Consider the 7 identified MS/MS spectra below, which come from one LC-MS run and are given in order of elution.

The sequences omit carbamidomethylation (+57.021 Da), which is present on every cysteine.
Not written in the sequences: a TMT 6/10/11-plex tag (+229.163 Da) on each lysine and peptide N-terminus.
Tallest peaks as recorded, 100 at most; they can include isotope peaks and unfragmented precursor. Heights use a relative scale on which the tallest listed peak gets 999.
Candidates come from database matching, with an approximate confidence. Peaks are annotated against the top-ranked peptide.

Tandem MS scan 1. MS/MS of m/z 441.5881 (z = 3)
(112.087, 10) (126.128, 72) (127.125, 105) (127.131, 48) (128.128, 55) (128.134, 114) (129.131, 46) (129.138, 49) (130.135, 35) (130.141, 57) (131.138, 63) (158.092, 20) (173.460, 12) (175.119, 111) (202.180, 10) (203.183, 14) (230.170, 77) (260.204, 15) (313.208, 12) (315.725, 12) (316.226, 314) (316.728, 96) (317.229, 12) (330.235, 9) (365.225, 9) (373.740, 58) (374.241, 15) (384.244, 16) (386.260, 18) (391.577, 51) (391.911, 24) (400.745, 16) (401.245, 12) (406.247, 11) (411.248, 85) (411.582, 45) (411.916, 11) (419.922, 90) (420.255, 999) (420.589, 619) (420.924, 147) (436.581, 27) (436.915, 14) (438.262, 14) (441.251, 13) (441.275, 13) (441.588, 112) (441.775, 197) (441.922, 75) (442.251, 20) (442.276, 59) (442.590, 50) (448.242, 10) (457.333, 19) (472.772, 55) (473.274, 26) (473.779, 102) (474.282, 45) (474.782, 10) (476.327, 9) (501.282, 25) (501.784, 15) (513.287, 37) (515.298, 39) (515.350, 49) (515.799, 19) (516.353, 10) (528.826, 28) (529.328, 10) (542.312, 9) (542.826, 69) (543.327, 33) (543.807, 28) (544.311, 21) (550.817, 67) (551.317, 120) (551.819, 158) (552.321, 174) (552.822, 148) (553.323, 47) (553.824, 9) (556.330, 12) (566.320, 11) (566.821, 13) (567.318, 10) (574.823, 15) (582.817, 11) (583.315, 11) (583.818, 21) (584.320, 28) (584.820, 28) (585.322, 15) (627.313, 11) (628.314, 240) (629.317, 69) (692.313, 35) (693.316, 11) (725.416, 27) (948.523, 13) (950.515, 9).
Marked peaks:
ion	m/z
precursor-CH4SO^3+	420.255
precursor-CH4SO^3+ M+1	420.589
y3^2+	316.226
b4-CH4SO	628.314
precursor-CH4SO^3+ M+2	420.924
reporter ion	128.134
precursor^3+	441.588
y1	175.119
reporter ion	127.125
y6^2+	473.779
y3^2+ M+1	316.728
intact tag	230.170
precursor^3+ M+1	441.922
reporter ion	126.128
b4-CH4SO M+1	629.317
reporter ion	131.138
y4^2+	373.740
reporter ion	130.141
reporter ion	128.128
reporter ion	129.138
y2-NH3	515.350
reporter ion	127.131
reporter ion	129.131
y6^2+ M+1	474.282
b3-CH4SO	513.287
reporter ion	130.135
b4	692.313
y1-NH3	158.092
int VK	457.333
b2-CH4SO	384.244
b6^2+	574.823
y4^2+ M+1	374.241
y5^2+	438.262
y3^2+ M+2	317.229
b4 M+1	693.316
y2-NH3 M+1	516.353
b2	448.242
y6^2+ M+2	474.782
R-NH3 immonium	112.087
y4-NH3^2+	365.225
ID: M(ox)AEDVKR, confident

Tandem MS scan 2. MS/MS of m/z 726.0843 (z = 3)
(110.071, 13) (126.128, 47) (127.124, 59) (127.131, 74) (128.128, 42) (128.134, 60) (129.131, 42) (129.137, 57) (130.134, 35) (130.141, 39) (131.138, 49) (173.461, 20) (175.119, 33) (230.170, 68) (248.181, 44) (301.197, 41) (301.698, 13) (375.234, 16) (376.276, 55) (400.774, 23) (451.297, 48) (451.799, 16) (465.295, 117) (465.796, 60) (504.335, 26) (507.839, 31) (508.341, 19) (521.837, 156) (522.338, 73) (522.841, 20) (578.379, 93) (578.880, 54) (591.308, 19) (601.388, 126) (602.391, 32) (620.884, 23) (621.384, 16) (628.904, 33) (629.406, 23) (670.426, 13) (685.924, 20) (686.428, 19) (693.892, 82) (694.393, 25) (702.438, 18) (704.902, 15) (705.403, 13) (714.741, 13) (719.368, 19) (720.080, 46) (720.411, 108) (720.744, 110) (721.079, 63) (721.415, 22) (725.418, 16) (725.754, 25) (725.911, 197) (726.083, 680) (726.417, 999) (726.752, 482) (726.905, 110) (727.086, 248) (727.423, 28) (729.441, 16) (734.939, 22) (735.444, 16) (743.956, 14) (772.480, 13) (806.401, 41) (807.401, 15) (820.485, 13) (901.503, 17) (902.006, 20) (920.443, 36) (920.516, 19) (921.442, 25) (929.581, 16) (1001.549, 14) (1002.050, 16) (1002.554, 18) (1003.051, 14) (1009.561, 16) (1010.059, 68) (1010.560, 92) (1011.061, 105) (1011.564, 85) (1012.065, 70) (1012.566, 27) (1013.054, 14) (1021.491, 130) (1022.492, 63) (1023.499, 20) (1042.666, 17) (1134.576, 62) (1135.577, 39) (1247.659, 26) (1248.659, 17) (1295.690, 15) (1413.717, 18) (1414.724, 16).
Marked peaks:
ion	m/z
precursor^3+ M+1	726.417
precursor^3+	726.083
precursor^3+ M+2	726.752
precursor^3+ M+3	727.086
b5^2+	521.837
y9	1021.491
b4^2+	465.295
precursor-NH3^3+ M+1	720.744
precursor-NH3^3+	720.411
b6^2+	578.379
reporter ion	127.131
b5^2+ M+1	522.338
intact tag	230.170
precursor-NH3^3+ M+2	721.079
y9 M+1	1022.492
y10	1134.576
b4^2+ M+1	465.796
reporter ion	128.134
reporter ion	127.124
reporter ion	129.137
b6^2+ M+1	578.880
reporter ion	131.138
reporter ion	126.128
precursor-H2O^3+	720.080
reporter ion	128.128
reporter ion	129.131
y7	806.401
reporter ion	130.141
y10 M+1	1135.577
y8	920.443
reporter ion	130.134
y1	175.119
b7^2+	628.904
y11	1247.659
y8 M+1	921.442
b3^2+	400.774
b7^2+ M+1	629.406
precursor-NH3^3+ M+3	721.415
y9 M+2	1023.499
b12^2+ M+1	902.006
b8^2+	685.924
b5^2+ M+2	522.841
y6	719.368
b8^2+ M+1	686.428
y5	591.308
b12^2+	901.503
y11 M+1	1248.659
b5	1042.666
b9^2+	729.441
b4	929.581
y3	375.234
y7 M+1	807.401
ID: KVNELITNSQSEISR, confident

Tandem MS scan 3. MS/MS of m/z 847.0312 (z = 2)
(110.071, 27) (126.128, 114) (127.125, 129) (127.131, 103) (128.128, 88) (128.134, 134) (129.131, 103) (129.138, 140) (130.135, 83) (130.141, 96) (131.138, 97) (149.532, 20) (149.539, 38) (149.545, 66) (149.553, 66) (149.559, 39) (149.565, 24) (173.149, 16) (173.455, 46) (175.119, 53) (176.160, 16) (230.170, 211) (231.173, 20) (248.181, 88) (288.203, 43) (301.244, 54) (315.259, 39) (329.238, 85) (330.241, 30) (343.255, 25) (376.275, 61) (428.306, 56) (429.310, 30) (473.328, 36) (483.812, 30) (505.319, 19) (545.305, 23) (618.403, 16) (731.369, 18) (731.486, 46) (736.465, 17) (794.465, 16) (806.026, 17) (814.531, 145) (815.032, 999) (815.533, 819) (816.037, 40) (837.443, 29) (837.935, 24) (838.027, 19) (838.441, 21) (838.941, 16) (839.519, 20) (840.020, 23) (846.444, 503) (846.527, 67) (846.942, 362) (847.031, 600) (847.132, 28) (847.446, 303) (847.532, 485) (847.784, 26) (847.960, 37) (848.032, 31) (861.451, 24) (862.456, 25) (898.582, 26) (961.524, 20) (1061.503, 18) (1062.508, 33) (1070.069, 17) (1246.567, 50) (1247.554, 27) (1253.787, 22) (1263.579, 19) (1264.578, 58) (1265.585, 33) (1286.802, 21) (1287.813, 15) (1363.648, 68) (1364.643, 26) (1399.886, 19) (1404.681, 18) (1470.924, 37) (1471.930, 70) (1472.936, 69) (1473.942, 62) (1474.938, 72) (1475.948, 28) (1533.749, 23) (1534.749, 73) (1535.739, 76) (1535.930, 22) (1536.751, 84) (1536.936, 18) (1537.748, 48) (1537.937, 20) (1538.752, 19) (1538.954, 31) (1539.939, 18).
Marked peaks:
ion	m/z
precursor-CH4SO^2+	815.032
precursor-CH4SO^2+ M+1	815.533
precursor^2+	847.031
precursor^2+ M+1	847.532
intact tag	230.170
reporter ion	129.138
reporter ion	128.134
reporter ion	127.125
reporter ion	126.128
reporter ion	127.131
reporter ion	129.131
reporter ion	131.138
reporter ion	130.141
reporter ion	128.128
reporter ion	130.135
y1	376.275
y4	731.486
precursor-CH4SO^2+ M+2	816.037
a1	315.259
precursor^2+ M+2	848.032
b4-CH4SO	898.582
b1	343.255
b7-CH4SO	1253.787
y7-CH4SO	1286.802
intact tag M+1	231.173
y2	505.319
precursor-H2O^2+	838.027
y3	618.403
y7-CH4SO M+1	1287.813
ID: IM(ox)KDILEK, fairly confident

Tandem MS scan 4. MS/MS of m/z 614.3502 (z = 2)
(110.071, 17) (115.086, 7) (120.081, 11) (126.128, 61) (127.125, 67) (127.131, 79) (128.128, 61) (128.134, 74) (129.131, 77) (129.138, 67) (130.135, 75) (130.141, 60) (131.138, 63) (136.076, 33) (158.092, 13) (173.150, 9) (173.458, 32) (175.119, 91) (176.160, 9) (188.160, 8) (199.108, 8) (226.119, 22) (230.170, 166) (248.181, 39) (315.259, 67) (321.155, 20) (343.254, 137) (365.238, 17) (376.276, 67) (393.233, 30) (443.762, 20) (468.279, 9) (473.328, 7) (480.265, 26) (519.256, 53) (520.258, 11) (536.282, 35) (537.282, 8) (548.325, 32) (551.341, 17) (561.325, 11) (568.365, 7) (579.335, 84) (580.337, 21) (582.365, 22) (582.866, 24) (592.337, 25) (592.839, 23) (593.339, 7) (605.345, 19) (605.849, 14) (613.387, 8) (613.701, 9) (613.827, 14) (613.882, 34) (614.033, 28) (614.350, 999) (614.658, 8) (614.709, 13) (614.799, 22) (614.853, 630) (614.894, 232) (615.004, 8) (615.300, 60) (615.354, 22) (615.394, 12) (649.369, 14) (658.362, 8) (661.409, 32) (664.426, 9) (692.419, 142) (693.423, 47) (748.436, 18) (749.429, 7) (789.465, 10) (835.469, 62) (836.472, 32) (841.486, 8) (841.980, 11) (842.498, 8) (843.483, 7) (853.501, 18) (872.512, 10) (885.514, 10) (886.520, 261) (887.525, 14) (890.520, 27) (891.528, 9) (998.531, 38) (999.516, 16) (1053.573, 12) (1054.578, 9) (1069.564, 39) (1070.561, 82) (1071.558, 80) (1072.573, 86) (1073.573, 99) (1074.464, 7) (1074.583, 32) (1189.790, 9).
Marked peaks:
ion	m/z
precursor^2+	614.350
intact tag	230.170
b4	692.419
y1	175.119
b3	579.335
reporter ion	127.131
reporter ion	129.131
reporter ion	130.135
reporter ion	128.134
reporter ion	127.125
reporter ion	129.138
reporter ion	131.138
y7	835.469
reporter ion	126.128
reporter ion	128.128
reporter ion	130.141
y4-NH3	519.256
b4 M+1	693.423
y4	536.282
Y immonium	136.076
y7 M+1	836.472
b1	393.233
b6	890.520
b2	480.265
b3 M+1	580.337
y2-NH3	321.155
precursor-H2O^2+	605.345
y6	748.436
a3	551.341
a1	365.238
y5	649.369
precursor-H2O^2+ M+1	605.849
y1-NH3	158.092
b7	1053.573
y4-NH3 M+1	520.258
b3-H2O	561.325
b5	789.465
b6-H2O	872.512
b7 M+1	1054.578
a4	664.426
b6 M+1	891.528
y4 M+1	537.282
ID: YSVIPTYR, confident

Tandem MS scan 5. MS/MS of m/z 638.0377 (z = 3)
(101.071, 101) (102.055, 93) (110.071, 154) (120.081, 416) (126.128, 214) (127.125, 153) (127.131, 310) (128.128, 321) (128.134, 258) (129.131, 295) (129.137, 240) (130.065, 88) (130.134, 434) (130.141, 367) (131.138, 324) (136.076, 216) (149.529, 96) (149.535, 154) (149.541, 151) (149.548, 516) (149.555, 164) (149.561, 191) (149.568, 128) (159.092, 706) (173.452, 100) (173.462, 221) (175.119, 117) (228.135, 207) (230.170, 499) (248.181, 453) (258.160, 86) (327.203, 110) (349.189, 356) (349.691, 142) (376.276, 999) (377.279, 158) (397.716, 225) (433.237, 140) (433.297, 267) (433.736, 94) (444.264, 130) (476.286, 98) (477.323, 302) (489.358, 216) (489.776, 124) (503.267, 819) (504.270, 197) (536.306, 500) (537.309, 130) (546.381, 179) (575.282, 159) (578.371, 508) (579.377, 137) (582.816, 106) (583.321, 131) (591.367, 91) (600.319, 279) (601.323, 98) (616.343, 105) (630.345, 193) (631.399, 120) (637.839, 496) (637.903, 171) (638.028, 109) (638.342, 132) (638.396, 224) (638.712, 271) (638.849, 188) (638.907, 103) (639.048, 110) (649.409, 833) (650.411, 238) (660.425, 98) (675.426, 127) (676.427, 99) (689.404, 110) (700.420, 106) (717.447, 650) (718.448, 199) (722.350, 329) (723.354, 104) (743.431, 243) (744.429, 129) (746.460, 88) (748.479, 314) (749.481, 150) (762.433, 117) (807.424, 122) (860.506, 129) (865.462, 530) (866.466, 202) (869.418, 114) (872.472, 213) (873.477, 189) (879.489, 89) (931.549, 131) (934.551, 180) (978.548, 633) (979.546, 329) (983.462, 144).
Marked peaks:
ion	m/z
y1	376.276
y4	649.409
b3	503.267
W immonium	159.092
b8	978.548
b7	865.462
y3	578.371
intact tag	230.170
reporter ion	130.134
reporter ion	130.141
b8 M+1	979.546
reporter ion	131.138
reporter ion	128.128
y5	748.479
reporter ion	127.131
y2	477.323
reporter ion	129.131
b4	600.319
reporter ion	128.134
reporter ion	129.137
y4 M+1	650.411
reporter ion	126.128
b7 M+1	866.466
b3 M+1	504.270
y6	934.551
y1 M+1	377.279
reporter ion	127.125
y5 M+1	749.481
y3 M+1	579.377
y4-H2O	631.399
int PPPAI	476.286
b4 M+1	601.323
ID: SADPPPAIWVATTK, confident

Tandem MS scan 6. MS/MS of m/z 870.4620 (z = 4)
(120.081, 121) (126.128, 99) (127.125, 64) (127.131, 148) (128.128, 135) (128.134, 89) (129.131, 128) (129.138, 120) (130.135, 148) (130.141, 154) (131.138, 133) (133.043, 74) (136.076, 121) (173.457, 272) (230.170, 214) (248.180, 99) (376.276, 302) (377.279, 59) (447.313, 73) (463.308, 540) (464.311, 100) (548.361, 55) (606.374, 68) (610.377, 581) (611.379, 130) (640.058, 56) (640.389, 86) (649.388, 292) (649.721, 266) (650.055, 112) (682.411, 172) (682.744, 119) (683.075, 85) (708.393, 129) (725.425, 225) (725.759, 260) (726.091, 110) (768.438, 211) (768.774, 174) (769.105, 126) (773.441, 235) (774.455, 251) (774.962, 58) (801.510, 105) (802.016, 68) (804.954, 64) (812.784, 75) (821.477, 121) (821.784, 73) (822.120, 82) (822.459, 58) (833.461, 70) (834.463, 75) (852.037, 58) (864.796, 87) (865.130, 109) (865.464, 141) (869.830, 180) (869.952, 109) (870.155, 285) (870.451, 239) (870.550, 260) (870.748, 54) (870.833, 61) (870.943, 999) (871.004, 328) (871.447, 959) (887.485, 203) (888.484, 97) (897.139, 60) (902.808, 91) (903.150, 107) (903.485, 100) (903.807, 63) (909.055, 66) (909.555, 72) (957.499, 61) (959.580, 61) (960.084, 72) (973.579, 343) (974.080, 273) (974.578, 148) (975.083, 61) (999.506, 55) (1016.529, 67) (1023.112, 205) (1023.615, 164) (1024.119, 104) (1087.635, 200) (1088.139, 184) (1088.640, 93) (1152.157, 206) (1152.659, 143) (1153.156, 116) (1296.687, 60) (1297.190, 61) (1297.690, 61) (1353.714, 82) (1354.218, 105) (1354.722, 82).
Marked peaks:
ion	m/z
y3	610.377
y2	463.308
b11^2+	973.579
y1	376.276
b11^3+	649.388
b11^2+ M+1	974.080
b11^3+ M+1	649.721
b13^3+ M+1	725.759
y4	773.441
b13^3+	725.425
intact tag	230.170
b14^3+	768.438
b14^2+	1152.157
b12^2+	1023.112
y5	887.485
b13^2+	1087.635
b13^2+ M+1	1088.139
b14^3+ M+1	768.774
b12^3+	682.411
b12^2+ M+1	1023.615
reporter ion	130.141
b11^2+ M+2	974.578
reporter ion	127.131
reporter ion	130.135
b14^2+ M+1	1152.659
b16^3+ M+2	865.464
reporter ion	128.128
reporter ion	131.138
y3 M+1	611.379
reporter ion	129.131
b14^3+ M+2	769.105
Y immonium	136.076
F immonium	120.081
reporter ion	129.138
b12^3+ M+1	682.744
b14^2+ M+2	1153.156
b11^3+ M+2	650.055
b13^3+ M+2	726.091
b16^3+ M+1	865.130
b17^3+ M+1	903.150
b8^2+	801.510
b17^2+ M+1	1354.218
b12^2+ M+2	1024.119
b17^3+ M+2	903.485
y2 M+1	464.311
reporter ion	126.128
y5 M+1	888.484
b13^2+ M+2	1088.640
b17^3+	902.808
reporter ion	128.134
b16^3+	864.796
b12^3+ M+2	683.075
b17^2+	1353.714
b17^2+ M+2	1354.722
b15^3+ M+1	822.120
C(cam) immonium	133.043
b15^3+	821.784
b10^2+ M+1	909.555
b10^3+	606.374
b8^2+ M+1	802.016
y6	1016.529
b10^2+	909.055
reporter ion	127.125
b11^2+ M+3	975.083
b16^2+ M+2	1297.690
b16^2+ M+1	1297.190
b16^2+	1296.687
y1 M+1	377.279
b9^2+	852.037
b15^3+ M+2	822.459
y6-NH3	999.506
ID: GGKKPWFLTNEVEECENYFSK, fairly confident

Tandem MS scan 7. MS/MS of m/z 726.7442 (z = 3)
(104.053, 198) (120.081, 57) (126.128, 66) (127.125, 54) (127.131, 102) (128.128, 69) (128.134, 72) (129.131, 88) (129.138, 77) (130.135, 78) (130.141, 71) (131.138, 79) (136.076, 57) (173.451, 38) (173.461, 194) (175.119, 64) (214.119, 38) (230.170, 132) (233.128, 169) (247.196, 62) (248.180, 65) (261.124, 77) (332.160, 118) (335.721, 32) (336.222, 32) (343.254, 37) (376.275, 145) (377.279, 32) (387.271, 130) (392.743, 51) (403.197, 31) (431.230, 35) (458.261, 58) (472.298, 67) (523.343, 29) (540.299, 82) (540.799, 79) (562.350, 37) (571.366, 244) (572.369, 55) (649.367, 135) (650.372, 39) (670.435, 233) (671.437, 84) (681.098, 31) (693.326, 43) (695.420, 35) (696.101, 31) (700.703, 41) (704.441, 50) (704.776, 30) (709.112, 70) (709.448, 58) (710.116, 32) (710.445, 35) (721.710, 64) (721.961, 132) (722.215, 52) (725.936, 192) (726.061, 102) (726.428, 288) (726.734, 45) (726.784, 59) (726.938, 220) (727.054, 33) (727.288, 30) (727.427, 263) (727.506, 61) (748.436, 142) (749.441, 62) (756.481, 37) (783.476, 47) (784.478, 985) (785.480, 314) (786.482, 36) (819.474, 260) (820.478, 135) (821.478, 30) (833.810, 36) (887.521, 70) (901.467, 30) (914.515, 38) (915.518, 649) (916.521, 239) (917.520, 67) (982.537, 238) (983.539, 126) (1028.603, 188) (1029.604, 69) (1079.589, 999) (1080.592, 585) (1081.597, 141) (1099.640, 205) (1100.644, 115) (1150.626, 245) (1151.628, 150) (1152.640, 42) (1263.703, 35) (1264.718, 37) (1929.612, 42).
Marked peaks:
ion	m/z
y9	1079.589
b5	784.478
b6	915.518
y9 M+1	1080.592
b5 M+1	785.480
y7	819.474
y10	1150.626
b3	571.366
b6 M+1	916.521
y8	982.537
b4	670.435
b8	1099.640
M immonium	104.053
b7	1028.603
int PY-CO	233.128
y10 M+1	1151.628
y6	748.436
y9 M+2	1081.597
y5	649.367
y7 M+1	820.478
intact tag	230.170
y3	387.271
y8 M+1	983.539
int APY	332.160
b8 M+1	1100.644
reporter ion	127.131
reporter ion	129.131
b4 M+1	671.437
y9^2+	540.299
reporter ion	131.138
y9^2+ M+1	540.799
reporter ion	130.135
int PY	261.124
reporter ion	129.138
reporter ion	128.134
reporter ion	130.141
a6	887.521
b7 M+1	1029.604
reporter ion	128.128
b2	472.298
b6 M+2	917.520
reporter ion	126.128
y1	175.119
y6 M+1	749.441
F immonium	120.081
Y immonium	136.076
b3 M+1	572.369
reporter ion	127.125
int PYAVFD	693.326
y10 M+2	1152.640
y5 M+1	650.372
int VN	214.119
b1	343.254
a5	756.481
b5 M+2	786.482
int PYAV	431.230
y11	1263.703
int APYA	403.197
y7 M+2	821.478
ID: IEVVNMLAPYAVFDIVR, confident

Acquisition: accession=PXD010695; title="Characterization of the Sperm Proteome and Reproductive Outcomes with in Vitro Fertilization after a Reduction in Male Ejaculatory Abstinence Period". The analysed material came from Homo sapiens. The study asks why semen from a short ejaculatory abstinence gives better sperm quality and IVF outcomes. Normal men gave a semen sample after 3–7 days of abstinence and a second one after 1–3 hours, and sperm proteomes and protein lysine modifications were compared between the two abstinence periods. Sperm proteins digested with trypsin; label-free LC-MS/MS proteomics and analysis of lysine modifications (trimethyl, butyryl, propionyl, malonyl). Digestion enzyme: trypsin. Spectra from Orbitrap Fusion, fragmentation method HCD.